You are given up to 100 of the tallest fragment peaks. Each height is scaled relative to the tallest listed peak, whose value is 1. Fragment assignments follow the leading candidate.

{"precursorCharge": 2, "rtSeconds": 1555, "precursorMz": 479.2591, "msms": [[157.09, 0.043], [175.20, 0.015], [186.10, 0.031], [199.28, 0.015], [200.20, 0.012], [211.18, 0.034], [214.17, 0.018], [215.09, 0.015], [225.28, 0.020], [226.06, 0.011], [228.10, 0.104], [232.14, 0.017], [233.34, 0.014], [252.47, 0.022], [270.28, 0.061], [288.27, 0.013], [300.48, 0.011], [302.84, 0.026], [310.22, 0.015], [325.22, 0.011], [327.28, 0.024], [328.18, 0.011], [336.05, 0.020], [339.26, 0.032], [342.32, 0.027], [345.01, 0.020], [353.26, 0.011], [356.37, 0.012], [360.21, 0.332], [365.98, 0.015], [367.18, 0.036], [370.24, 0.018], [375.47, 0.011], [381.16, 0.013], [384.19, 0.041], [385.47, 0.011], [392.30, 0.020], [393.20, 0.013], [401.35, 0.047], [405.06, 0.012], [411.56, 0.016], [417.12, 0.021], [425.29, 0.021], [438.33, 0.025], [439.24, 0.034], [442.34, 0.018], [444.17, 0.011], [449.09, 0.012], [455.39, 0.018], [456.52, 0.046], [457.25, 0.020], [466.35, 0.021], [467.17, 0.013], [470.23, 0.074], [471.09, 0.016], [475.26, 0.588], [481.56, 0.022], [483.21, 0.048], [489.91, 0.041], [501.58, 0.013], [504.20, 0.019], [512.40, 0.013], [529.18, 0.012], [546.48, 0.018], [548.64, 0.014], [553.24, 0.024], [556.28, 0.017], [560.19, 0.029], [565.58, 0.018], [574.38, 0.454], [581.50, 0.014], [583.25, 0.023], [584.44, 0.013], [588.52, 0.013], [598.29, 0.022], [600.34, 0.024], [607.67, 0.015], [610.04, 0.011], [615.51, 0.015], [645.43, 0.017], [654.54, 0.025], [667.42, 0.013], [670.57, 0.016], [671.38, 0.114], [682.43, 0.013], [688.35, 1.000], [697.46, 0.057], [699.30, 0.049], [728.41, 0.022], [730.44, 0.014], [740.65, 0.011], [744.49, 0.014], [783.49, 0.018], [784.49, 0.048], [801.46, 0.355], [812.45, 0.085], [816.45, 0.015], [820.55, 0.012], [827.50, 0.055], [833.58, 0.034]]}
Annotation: 270.28 [b3]; 360.21 [y4]; 367.18 [b4-NH3]; 384.19 [b4]; 457.25 [y5-H2O]; 466.35 [b5-NH3]; 475.26 [y5]; 483.21 [b5]; 574.38 [y6]; 598.29 [b6]; 671.38 [y7-NH3]; 688.35 [y7]; 784.49 [y8-NH3]; 801.46 [y8]
Shortlist:
  GVINVDGAGR	very strong
PTMs: none
Elemental formula: C39H68N14O14
Calculated mass: 956.5039 Da
Precursor mass error: -0.3 ppm
Explained intensity: 62%
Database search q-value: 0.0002
Order not shown by the fragments: G1-V2, G7-R10

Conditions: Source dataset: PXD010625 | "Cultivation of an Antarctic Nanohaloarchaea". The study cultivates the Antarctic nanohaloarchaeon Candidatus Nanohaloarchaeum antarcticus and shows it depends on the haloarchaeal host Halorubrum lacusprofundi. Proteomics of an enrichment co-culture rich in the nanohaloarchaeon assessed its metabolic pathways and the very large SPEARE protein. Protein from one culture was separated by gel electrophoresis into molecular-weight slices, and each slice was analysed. Enzyme: trypsin. Spectra were acquired on Orbitrap Fusion Lumos. Fragment m/z values are accurate only to about 0.5.